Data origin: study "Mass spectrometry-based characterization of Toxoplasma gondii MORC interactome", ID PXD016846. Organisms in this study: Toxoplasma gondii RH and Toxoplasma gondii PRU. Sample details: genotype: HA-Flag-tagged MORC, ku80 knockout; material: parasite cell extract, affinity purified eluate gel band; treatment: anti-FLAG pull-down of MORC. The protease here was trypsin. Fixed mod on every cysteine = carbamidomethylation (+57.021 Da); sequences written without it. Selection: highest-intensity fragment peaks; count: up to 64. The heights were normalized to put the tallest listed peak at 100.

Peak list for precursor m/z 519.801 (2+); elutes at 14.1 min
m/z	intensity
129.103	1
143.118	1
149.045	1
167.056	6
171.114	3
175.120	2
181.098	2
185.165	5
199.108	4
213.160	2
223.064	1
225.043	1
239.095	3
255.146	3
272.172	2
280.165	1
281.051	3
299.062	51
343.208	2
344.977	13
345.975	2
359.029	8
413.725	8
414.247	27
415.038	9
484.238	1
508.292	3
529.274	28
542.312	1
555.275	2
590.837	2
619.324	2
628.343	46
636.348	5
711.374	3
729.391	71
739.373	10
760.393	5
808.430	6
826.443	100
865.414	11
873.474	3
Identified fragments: 175.12 -> y1 +R; 272.17 -> y2 +P; 343.21 -> y3 +A; 414.25 -> y4 +A; 529.27 -> y5 +D; 628.34 -> y6 +V; 729.39 -> y7 +T; 826.44 -> y8 +P; 413.73 -> y8^2; 213.16 -> b2 +IV; 255.15 -> y2-NH3; 711.37 -> y7-H2O; 808.43 -> y8-H2O; 185.17 -> a2; 171.11 -> int(PT-CO); 181.10 -> int(PT-H2O); 199.11 -> int(PT); 484.24 -> int(PTVDA); 555.28 -> int(PTVDAA)
Leading candidate: IVPTVDAAPR
P(correct): 0.99
Not ruled out: none in contention
PTMs: none; Bonds covered: 8 of 9; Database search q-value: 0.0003; Protein match: Putative transmembrane protein (BN1205_044900, B9PU35); Measured neutral mass: 1037.587 Da